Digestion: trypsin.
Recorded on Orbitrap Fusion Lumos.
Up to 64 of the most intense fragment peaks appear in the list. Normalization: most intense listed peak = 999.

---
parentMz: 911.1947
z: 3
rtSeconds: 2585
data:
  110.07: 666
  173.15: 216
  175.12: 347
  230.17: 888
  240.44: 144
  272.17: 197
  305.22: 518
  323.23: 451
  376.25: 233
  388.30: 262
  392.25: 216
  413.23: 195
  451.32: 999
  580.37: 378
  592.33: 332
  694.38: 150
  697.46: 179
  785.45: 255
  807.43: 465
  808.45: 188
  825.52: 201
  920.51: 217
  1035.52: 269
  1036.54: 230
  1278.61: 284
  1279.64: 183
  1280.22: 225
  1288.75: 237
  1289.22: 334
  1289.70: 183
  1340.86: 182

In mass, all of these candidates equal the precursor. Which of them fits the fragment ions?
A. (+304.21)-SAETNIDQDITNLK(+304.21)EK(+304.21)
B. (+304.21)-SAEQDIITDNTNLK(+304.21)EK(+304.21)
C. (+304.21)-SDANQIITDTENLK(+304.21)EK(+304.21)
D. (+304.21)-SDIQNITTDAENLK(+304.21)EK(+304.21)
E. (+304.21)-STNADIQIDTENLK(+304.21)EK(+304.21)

A.

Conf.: 0.90
Annotation: {"305.22": "whole tag", "392.25": "b1", "451.32": "y1", "580.37": "y2", "592.33": "b3", "807.43": "b5", "920.51": "b6", "1035.52": "b7", "1278.61": "b9", "1340.86": "y6"}